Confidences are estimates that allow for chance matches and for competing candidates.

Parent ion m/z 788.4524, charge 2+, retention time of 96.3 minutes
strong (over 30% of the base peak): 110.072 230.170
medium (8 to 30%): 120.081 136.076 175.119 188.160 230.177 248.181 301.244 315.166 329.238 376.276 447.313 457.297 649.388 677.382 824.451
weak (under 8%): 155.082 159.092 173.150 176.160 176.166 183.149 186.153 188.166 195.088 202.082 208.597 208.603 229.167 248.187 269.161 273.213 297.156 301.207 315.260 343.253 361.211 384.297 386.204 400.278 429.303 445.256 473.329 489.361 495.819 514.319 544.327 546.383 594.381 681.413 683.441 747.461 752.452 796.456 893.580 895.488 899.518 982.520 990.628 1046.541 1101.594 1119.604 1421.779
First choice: [TMT6plex]-VQGYFASFAK[TMT6plex], 99%
Elemental formula: C70[13C]8H116N14[15N]2O18
Precursor mass error: +2.5 ppm
Explained intensity: 54%
Backbone bonds with an ion: 9 of 9
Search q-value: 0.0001
Protein match: E3 ubiquitin-protein ligase RNF213 (RNF213, Q63HN8)
Neutral mass: 1574.890 Da
Order not shown by the fragments: none
Labelled peaks:
imm F 120.081
imm Y 136.076
intact tag 230.170
a1 301.244
b1 329.238
y1 376.276
a2 429.303
y2 447.313
b2 457.297
b3 514.319
y3 594.381
a4 649.388
b4 677.382
y4 681.413
y5 752.452
a5 796.456
b5 824.451
b6 895.488
y6 899.518
b7 982.520
y8-H2O 1101.594
y8 1119.604

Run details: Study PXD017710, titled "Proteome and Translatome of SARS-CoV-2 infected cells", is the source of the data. Source organism: Homo sapiens. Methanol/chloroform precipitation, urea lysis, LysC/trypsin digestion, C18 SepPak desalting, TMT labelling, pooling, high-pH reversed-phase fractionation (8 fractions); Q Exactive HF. Experimental condition: run type: fraction series; material: cells; fraction: 8. Digestion: trypsin. Tandem mass spectra were obtained on Q Exactive HF by means of HCD fragmentation.